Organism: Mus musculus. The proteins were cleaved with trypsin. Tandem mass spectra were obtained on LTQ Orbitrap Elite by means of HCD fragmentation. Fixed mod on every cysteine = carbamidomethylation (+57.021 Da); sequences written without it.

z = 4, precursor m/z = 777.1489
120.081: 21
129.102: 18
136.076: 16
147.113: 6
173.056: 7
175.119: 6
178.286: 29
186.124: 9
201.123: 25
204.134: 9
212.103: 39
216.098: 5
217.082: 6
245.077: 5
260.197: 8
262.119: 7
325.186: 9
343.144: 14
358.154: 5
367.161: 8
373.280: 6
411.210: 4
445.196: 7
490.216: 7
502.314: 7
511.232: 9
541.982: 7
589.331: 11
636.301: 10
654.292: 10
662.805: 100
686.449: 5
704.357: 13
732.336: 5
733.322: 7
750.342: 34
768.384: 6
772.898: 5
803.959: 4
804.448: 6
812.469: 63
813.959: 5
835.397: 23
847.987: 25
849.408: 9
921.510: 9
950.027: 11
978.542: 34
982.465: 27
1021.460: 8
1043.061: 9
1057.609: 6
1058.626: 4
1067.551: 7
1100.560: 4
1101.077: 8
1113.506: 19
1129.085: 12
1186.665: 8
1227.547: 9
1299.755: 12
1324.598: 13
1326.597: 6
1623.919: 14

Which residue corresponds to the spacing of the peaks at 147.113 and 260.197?
The match is leucine or isoleucine (L/I): gap 113.084, residue mass 113.084.

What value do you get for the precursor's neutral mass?
3104.566 Da, i.e. (m/z − 1.00728) × 4.

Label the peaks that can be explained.
147.113 = y_1 +K; 260.197 = y_2 +L; 373.280 = y_3 +L; 502.314 = y_4 +E; 686.449 = y_6 +AL; 1057.609 = y_9 +NKE; 1186.665 = y_10 +E; 1299.755 = y_11 +L; 1623.919 = y_14 +PNI; 812.469 = y_14++; 541.982 = y_14+++; 847.987 = y_15++ +A; 921.510 = y_16++ +F; 950.027 = y_17++ +G; 978.542 = y_18++ +G; 1043.061 = y_19++ +E; 1100.560 = y_20++ +D; 1129.085 = y_21++ +G; 636.301 = b_6; 750.342 = b_7 +N; 849.408 = b_8 +V; 1021.460 = b_10 +GD; 511.232 = b_10++; 129.102 = y_1-H2O; 803.959 = y_14-NH3++; 732.336 = b_7-H2O; 733.322 = b_7-NH3; 367.161 = b_7-NH3++; 772.898 = precursor-NH3++++; 173.056 = int GD; 186.124 = int GK; 212.103 = int PN; 216.098 = int TN; 217.082 = int DE-CO; 245.077 = int DE; 262.119 = int GGF; 325.186 = int PNI; 120.081 = imm. F; 136.076 = imm. Y

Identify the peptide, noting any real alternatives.
YGKDATNVGDEGGFAPNILENKEALELLK, 99%

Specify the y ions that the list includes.
y1, y2, y3, y4, y6, y9, y10, y11, y14, y15, y16, y17, y18, y19, y20 and y21.

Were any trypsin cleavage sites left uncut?
2 (after K3 and K22).

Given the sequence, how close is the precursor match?
Expected m/z 777.1489; deviation 0.0 ppm.